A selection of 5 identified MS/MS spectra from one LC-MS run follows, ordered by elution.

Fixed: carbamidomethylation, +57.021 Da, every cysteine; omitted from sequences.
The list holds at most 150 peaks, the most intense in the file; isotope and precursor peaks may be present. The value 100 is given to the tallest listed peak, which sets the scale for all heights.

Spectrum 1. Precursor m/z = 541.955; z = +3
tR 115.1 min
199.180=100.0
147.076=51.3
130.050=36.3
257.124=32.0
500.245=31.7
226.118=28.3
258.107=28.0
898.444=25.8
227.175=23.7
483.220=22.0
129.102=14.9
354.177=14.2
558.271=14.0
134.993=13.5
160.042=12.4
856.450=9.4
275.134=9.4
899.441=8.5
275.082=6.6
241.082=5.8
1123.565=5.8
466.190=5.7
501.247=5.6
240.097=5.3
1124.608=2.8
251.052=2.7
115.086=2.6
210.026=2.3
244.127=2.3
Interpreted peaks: 147.076 -> y1 +Q | 275.134 -> y2 +Q | 500.245 -> y4 +PQ | 856.450 -> y7 +DKL | 227.175 -> b2 +II | 558.271 -> b6 | 1124.608 -> b11 | 130.050 -> y1-NH3 | 257.124 -> y2-H2O | 258.107 -> y2-NH3 | 483.220 -> y4-NH3 | 199.180 -> a2 | 226.118 -> PQ internal | 244.127 -> DK internal | 275.082 -> GGC internal | 354.177 -> PQQ internal | 501.247 -> y4 isotope
Top hit: IIGGCGPIDKLPQQQ
How sure: 0.90
Share of listed intensity explained: 80%
Protein's organism: Pseudomonas putida

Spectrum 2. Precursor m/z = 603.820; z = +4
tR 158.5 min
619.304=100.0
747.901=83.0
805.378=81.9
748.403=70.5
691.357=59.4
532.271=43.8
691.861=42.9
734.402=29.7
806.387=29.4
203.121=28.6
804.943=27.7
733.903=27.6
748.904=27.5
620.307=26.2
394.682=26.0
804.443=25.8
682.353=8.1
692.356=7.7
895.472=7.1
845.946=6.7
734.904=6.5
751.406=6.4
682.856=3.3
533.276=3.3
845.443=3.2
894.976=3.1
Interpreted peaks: 532.271 -> y5 | 619.304 -> y6 +S | 805.378 -> y7 +W | 751.406 -> b6 | 691.357 -> b12++ | 747.901 -> b13++ +L | 804.443 -> b14++ +I | 394.682 -> y7-NH3++ | 682.353 -> b12-H2O++ | 533.276 -> y5 isotope | 620.307 -> y6 isotope | 682.856 -> b12-H2O++ isotope | 691.861 -> b12++ isotope | 692.356 -> b12++ 2nd isotope | 748.403 -> b13++ isotope | 748.904 -> b13++ 2nd isotope | 804.943 -> b14++ isotope | 806.387 -> y7 isotope
Top hit: LKDKEHPELFSGLIWSGEQAK
How sure: 0.90
Share of listed intensity explained: 86%
Protein's organism: Pseudomonas putida

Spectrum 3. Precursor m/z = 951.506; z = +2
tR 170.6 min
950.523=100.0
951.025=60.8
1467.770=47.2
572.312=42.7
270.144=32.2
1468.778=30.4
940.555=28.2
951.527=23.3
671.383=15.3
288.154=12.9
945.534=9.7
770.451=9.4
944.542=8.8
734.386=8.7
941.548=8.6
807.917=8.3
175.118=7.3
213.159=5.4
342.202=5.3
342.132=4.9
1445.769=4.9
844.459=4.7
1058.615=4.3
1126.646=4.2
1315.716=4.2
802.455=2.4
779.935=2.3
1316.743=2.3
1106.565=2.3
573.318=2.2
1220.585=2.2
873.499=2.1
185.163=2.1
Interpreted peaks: 175.118 -> y1 +R | 572.312 -> y5 | 671.383 -> y6 +V | 770.451 -> y7 +V | 940.555 -> y9 +GL | 1126.646 -> y11 +SV | 1467.770 -> y14 +PED | 734.386 -> y14++ | 807.917 -> y15++ +F | 288.154 -> b3 +STV | 270.144 -> b3-H2O | 185.163 -> LV-CO internal | 213.159 -> LV internal | 573.318 -> y5 isotope | 1468.778 -> y14 isotope
Top hit: STVFPEDSVGLVVPQTAR
How sure: 0.90
Share of listed intensity explained: 50%
Protein's organism: Pseudomonas putida

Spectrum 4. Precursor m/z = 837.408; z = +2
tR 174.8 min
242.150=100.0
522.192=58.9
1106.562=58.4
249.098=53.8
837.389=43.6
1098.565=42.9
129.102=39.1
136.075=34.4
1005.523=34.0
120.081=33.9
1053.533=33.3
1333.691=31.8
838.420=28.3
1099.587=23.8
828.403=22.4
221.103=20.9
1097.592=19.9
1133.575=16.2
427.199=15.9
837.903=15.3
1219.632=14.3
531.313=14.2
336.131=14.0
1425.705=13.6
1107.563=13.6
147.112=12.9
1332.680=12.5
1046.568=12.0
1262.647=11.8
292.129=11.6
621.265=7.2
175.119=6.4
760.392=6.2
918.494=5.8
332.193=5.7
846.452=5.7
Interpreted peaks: 147.112 -> y1 +K | 1053.533 -> y9 | 1425.705 -> y13 | 249.098 -> b2 +(pyro)-QH | 336.131 -> b3 +S | 522.192 -> b5 +AD | 621.265 -> b6 +V | 129.102 -> y1-H2O | 221.103 -> a2 | 828.403 -> p-H2O++ | 120.081 -> Imm-F
Top hit: (pyro)-QHSADVETFVSETIK
How sure: 0.90
Share of listed intensity explained: 35%
Protein's organism: Pseudomonas putida

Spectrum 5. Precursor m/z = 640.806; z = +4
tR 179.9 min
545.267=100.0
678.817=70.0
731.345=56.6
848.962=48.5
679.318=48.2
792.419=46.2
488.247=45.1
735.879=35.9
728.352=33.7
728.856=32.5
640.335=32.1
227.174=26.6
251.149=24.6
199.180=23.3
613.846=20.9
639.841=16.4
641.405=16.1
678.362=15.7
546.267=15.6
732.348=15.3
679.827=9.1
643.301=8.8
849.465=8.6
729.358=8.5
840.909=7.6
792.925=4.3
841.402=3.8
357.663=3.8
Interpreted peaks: 488.247 -> y4 | 545.267 -> y5 +G | 731.345 -> y6 +W | 251.149 -> b2 +LH | 643.301 -> b11++ | 678.817 -> b12++ +A | 728.352 -> b13++ +V | 357.663 -> y6-NH3++ | 840.909 -> b16-H2O++ | 546.267 -> y5 isotope | 679.318 -> b12++ isotope | 728.856 -> b13++ isotope | 729.358 -> b13++ 2nd isotope | 732.348 -> y6 isotope
Top hit: LHASSLNYHDFAVVSGMWGPSER
How sure: 0.90
Share of listed intensity explained: 60%
Protein's organism: Pseudomonas putida

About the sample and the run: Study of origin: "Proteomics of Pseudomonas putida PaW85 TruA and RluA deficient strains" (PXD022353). Sample: Pseudomonas putida KT2440. Recorded for this sample: strain: PaW85 (KT2440 isogenic); material: whole cells; genotype: rluA deletion; medium: M9 glucose + casamino acids; time: mid-log phase. Proteolysis was carried out with trypsin. Instrument used: LTQ Orbitrap XL.